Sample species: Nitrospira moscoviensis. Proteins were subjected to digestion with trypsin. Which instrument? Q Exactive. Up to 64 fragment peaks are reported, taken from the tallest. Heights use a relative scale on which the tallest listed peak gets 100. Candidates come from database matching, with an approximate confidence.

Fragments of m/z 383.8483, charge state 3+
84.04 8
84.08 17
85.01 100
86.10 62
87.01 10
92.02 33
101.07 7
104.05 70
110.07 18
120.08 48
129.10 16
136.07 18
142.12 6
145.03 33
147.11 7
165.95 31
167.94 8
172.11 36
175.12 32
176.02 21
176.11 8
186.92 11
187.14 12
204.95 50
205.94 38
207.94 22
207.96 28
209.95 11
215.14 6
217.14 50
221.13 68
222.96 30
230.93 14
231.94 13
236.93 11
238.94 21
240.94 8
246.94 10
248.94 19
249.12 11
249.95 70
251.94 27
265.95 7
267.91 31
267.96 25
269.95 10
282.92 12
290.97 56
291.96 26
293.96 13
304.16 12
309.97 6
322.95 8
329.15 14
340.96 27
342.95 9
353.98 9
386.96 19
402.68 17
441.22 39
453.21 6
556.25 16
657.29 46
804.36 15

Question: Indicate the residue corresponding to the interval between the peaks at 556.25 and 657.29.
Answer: A gap of 101.04 fits threonine (T), residue mass 101.05.

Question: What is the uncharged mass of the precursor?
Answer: First m/z − 1.00728, then × 3: 1148.523 Da.

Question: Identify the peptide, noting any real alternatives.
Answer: MLTFTDHER
Estimated confidence: 99%

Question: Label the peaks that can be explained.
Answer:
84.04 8 Imm-E-H2O
84.08 17 ?
85.01 100 ?
86.10 62 Imm-L/I
87.01 10 ?
92.02 33 ?
101.07 7 ?
104.05 70 Imm-M
110.07 18 Imm-H
120.08 48 Imm-F
129.10 16 ?
136.07 18 ?
142.12 6 ?
145.03 33 ?
147.11 7 ?
165.95 31 ?
167.94 8 ?
172.11 36 ?
175.12 32 y1
176.02 21 ?
176.11 8 ?
186.92 11 ?
187.14 12 ?
204.95 50 ?
205.94 38 ?
207.94 22 ?
207.96 28 ?
209.95 11 ?
215.14 6 ?
217.14 50 a2
221.13 68 ?
222.96 30 ?
230.93 14 ?
231.94 13 ?
236.93 11 ?
238.94 21 ?
240.94 8 ?
246.94 10 ?
248.94 19 ?
249.12 11 ?
249.95 70 ?
251.94 27 ?
265.95 7 ?
267.91 31 ?
267.96 25 ?
269.95 10 ?
282.92 12 ?
290.97 56 ?
291.96 26 ?
293.96 13 ?
304.16 12 y2
309.97 6 ?
322.95 8 ?
329.15 14 y5^2
340.96 27 ?
342.95 9 ?
353.98 9 ?
386.96 19 ?
402.68 17 y6^2
441.22 39 y3
453.21 6 y7^2
556.25 16 y4
657.29 46 y5
804.36 15 y6

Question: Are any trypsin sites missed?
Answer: Missed cleavages: none.

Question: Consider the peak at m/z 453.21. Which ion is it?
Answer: That's y7^2 at m/z 453.21, in other words the last 7 residues (TFTDHER), charge 2+.

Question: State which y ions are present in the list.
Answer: y1, y2, y3, y4, y5, y6 and y7.

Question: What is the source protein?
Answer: TPM domain-containing protein (NITMOv2_4638, A0A0K2GJI0), residues 1 to 9.